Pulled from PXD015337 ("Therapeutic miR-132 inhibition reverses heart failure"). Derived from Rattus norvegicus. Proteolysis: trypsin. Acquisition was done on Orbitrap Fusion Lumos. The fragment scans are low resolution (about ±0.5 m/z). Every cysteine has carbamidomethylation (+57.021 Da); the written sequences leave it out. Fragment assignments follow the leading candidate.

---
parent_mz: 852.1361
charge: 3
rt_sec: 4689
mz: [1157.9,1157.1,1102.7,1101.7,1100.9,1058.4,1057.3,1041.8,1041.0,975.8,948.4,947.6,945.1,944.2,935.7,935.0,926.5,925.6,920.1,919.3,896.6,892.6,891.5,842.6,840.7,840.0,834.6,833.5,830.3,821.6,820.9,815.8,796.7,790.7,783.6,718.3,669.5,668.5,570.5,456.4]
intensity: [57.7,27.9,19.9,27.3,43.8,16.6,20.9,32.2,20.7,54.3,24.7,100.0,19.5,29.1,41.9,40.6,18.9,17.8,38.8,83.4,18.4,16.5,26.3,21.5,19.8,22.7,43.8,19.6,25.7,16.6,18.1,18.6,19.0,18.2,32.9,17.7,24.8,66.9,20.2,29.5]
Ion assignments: 456.4 y4, 668.5 y6 +PD, 783.6 y7 +D, 896.6 y8 +L, 796.7 y14^2, 919.3 y17^2 +GST, 975.8 y18^2 +I, 1057.3 y19^2 +Y, 1100.9 y20^2 +S, 1157.1 y21^2 +L, 830.3 b15^2, 944.2 b17^2 +LD, 718.3 b6 or y13^2, 669.5 y6 M+1
Call: QLLSYIGSTRPLVTELDPDAPIR
Match probability: 99%
Modified residues: none
Formula: C114H188N30O36
Mass error: +2.4 ppm
Explained intensity: 40%
Protein's organism: Rattus norvegicus
Order taken from the database: Q1-L2, G7-T9, R10-E15, P18-D19, A20-R23